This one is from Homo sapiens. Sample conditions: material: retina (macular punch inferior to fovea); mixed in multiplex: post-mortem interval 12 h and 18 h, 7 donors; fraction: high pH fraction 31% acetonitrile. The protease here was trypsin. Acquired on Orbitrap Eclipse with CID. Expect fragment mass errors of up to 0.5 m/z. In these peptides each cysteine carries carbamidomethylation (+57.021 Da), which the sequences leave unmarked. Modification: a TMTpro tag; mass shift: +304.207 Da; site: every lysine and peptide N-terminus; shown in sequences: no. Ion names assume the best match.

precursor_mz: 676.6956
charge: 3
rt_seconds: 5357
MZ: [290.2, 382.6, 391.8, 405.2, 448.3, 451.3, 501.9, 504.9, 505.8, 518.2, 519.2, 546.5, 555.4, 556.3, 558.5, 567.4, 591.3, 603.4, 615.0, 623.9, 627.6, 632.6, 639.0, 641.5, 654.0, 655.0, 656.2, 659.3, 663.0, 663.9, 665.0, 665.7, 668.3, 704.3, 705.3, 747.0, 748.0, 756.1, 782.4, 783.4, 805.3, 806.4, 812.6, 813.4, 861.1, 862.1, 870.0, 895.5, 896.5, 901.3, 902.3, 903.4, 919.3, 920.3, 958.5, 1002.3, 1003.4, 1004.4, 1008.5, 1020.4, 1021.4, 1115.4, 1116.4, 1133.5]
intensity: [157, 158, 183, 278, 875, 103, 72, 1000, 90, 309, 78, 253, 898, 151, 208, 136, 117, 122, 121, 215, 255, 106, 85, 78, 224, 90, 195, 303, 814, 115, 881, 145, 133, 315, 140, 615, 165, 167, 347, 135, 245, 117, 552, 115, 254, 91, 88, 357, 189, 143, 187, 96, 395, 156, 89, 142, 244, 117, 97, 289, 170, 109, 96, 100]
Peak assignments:
290.2  y2
405.2  y3
518.2  y4
704.3  y5
805.3  y6
919.3  y7
1020.4  y8
1133.5  y9
567.4  y9(2+)
623.9  y10(2+)
659.3  y11(2+)
782.4  b5
895.5  b6
448.3  b6(2+)
1008.5  b7
504.9  b7(2+)
555.4  b8(2+)
663.0  b10(2+)
756.1  b11(2+)
812.6  b12(2+)
870.0  b13(2+)
902.3  y7-NH3
1003.4  y8-NH3
501.9  y8-H2O(2+)
546.5  b8-H2O(2+)
603.4  b9-H2O(2+)
654.0  b10-H2O(2+)
747.0  b11-H2O(2+)
861.1  b13-H2O(2+)
519.2  y4+i
705.3  y5+i
783.4  b5+i
806.4  y6+i
896.5  b6+i
903.4  y7-NH3+i
920.3  y7+i
1004.4  y8-NH3+i
1021.4  y8+i
Candidate sequences:
  GFTTAILTNTWLDDR (very high, 99%)
Theoretical neutral mass: 2027.0648 Da | Mass error: +0.1 ppm | Intensity explained: 73% | Protein's organism: Homo sapiens | Precursor neutral mass: 2027.065 Da